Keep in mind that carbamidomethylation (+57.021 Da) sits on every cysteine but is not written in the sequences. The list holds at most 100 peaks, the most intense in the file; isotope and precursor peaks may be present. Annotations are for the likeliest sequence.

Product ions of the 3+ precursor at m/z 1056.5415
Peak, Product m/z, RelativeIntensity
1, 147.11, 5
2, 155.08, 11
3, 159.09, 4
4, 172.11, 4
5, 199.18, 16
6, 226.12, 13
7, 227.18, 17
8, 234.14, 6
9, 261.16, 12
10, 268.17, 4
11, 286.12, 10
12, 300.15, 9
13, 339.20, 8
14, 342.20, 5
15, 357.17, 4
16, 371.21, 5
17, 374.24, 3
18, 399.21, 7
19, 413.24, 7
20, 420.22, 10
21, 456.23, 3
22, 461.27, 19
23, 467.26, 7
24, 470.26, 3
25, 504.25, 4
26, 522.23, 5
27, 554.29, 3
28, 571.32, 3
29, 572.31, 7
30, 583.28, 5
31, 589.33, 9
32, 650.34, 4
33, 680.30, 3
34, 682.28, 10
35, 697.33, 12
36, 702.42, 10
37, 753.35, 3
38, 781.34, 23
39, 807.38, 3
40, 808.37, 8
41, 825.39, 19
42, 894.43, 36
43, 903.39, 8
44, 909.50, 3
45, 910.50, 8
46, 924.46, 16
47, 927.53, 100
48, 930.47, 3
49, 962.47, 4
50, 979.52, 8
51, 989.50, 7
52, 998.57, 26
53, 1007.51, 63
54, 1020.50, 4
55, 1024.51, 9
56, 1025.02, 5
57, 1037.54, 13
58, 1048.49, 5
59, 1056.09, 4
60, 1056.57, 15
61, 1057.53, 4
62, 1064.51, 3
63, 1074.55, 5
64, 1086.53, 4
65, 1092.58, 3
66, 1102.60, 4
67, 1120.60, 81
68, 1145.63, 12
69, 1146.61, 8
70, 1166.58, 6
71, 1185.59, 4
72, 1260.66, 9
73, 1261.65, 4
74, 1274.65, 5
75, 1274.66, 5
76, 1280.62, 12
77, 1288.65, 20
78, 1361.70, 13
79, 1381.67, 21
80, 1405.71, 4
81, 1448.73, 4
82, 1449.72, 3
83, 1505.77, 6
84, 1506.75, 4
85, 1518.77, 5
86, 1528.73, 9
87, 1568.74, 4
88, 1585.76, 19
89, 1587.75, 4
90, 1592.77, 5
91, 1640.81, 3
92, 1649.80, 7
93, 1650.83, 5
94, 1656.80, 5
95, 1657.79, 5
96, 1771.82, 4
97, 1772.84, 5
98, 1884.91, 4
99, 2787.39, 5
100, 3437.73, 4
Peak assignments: 147.11 is y1 | 261.16 is y2 | 374.24 is y3 | 461.27 is y4 | 589.33 is y5 | 702.42 is y6 | 927.53 is y8 | 998.57 is y9 | 1145.63 is y10 | 1260.66 is y11 | 1361.70 is y12 | 1448.73 is y13 | 1505.77 is y14 | 1592.77 is y15 | 1649.80 is y16 | 1024.51 is y20++ | 682.28 is b7 | 781.34 is b8 | 894.43 is b9 | 1007.51 is b10 | 504.25 is b10++ | 1120.60 is b11 | 1274.66 is b13 | 1405.71 is b14 | 1518.77 is b15 | 571.32 is y5-H2O | 572.31 is y5-NH3 | 909.50 is y8-H2O | 910.50 is y8-NH3 | 989.50 is b10-H2O | 1102.60 is b11-H2O | 753.35 is a8 | 979.52 is a10 | 155.08 is int. PG | 199.18 is int. LL-CO | 226.12 is int. PQ | 227.18 is int. LL | 268.17 is int. LPG | 286.12 is int. PGM | 339.20 is int. PQL | 456.23 is int. PGMLG | 467.26 is int. PQLQ | 554.29 is int. PQLQS
Sequences that fit:
1) TGEGEHAVLLLPGMLGSGSTDFAPQLQSLNK [0.99]
PTMs: none
Molecular formula: C138H223N37O46S
Theoretical neutral mass: 3166.5969 Da
Intensity explained: 62%
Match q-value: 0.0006
Protein: Biphenyl hydrolase like (Bphl, G3IEG5)
Residues the ladder does not order: T1-A7, P12-G13, P24-Q25

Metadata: The analysed material came from Cricetulus griseus. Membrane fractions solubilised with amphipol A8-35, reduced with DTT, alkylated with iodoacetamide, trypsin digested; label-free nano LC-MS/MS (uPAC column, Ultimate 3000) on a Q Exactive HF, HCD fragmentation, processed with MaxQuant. The digest was prepared with trypsin. Mass spectrometer used: Q Exactive HF. Fragment peaks have been charge-reduced to 1+ wherever their charge could be determined.